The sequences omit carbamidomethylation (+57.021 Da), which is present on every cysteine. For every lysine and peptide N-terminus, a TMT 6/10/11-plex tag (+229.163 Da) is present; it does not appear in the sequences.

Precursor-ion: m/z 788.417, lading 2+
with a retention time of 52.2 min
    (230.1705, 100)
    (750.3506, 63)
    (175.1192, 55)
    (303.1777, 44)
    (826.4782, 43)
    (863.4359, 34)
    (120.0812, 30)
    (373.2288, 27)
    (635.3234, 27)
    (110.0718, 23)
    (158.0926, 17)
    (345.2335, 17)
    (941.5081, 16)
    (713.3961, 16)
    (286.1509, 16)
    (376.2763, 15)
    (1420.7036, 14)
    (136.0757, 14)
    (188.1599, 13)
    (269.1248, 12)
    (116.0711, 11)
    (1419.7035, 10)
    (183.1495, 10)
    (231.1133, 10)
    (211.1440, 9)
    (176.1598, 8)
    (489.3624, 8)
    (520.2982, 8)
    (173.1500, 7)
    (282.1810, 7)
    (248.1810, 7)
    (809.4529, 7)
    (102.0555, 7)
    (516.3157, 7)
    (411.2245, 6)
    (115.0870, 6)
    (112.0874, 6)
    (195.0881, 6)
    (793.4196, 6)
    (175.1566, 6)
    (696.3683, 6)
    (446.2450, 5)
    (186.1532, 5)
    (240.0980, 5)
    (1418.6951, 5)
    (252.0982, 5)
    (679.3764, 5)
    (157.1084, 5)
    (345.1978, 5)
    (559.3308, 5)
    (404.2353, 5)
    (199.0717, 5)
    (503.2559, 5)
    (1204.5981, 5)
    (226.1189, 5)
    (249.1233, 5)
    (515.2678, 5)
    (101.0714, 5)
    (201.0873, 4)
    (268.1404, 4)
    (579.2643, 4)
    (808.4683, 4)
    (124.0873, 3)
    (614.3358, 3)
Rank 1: E[Methyl]FDDLPLAEQR - 0.90
PTMs: methylation on E1 | Elemental formula: C67[13C]4H111N16[15N]O23 | Calculated mass: 1574.8143 Da | Intensity explained: 69% | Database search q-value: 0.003 | Protein match: Sarcoplasmic/endoplasmic reticulum calcium ATPase 1 (Atp2a1, Q8R429) | Protein's organism: Mus musculus
What each peak is:
whole tag 230.1705
b4 750.3506
y1 175.1192
y2 303.1777
y7 826.4782
b5 863.4359
imm. F 120.0812
b1 373.2288
b3 635.3234
y1-NH3 158.0926
a1 345.2335
y8 941.5081
y6 713.3961
y2-NH3 286.1509
int LP-CO 183.1495
int LP 211.1440
b2 520.2982
int PLA 282.1810
y7-NH3 809.4529
imm. E 102.0555
int PLAE 411.2245
imm. R-NH3 112.0874
y6-NH3 696.3683
y1-H2O 157.1084
y4 503.2559
imm. Q 101.0714
int AE 201.0873
y7-H2O 808.4683

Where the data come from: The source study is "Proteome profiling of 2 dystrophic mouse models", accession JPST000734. Sample: Mus musculus. The proteins underwent trypsin digestion. Precursors were fragmented using HCD; instrument: Q Exactive.